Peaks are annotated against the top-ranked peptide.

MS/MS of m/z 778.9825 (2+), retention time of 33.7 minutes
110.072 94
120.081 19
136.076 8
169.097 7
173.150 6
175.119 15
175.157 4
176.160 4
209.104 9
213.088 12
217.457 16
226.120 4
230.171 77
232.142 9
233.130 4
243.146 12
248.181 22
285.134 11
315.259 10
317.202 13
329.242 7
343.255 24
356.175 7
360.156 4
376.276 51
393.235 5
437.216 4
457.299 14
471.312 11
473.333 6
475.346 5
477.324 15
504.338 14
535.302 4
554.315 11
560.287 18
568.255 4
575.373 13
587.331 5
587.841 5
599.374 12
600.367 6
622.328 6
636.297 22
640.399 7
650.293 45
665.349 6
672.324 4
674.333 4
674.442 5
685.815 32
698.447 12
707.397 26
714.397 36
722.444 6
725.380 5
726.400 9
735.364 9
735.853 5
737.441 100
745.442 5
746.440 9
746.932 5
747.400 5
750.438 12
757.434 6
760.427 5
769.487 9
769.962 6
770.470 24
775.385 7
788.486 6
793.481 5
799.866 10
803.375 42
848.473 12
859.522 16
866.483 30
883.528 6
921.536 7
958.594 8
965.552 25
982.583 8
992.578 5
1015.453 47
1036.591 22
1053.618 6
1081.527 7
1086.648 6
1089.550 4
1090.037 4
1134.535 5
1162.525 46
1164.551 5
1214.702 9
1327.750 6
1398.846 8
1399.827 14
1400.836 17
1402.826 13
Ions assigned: 230.171: intact tag; 315.259: a1; 343.255: b1; 376.276: y1; 471.312: b2; 504.338: y2; 575.373: y3; 599.374: b3; 674.442: y4; 698.447: b4; 769.487: b5; 769.962: precursor-H2O++; 770.470: precursor-NH3++; 788.486: y5; 859.522: y6; 866.483: b6-NH3; 883.528: b6; 958.594: y7; 965.552: b7-NH3; 982.583: b7; 1036.591: b8-NH3; 1053.618: b8; 1086.648: y8; 1214.702: y9
What it could be: {"(+229.16)-IQQVANVAQK(+229.16)": "99%"}
Mods: a TMT 6/10/11-plex tag on the N-terminus and a TMT 6/10/11-plex tag on K10; Molecular formula: C63[13C]8H123N17[15N]2O19; Calculated monoisotopic mass: 1555.9452 Da; Precursor mass error: +3.4 ppm; Intensity explained: 29%; Backbone bonds with an ion: 9 of 9; Precursor neutral mass: 1555.950 Da; Stretches of unproven order: none

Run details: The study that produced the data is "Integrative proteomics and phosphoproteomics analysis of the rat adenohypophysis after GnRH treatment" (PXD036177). In terms of species, the sample is from Rattus norvegicus. Experimental condition: material: adenohypophysis; multiplexed conditions: negative control and GnRH (gonadorelin) treated. Proteolysis: trypsin. The fragmentation method was HCD, and the measurements were made on Q Exactive HF.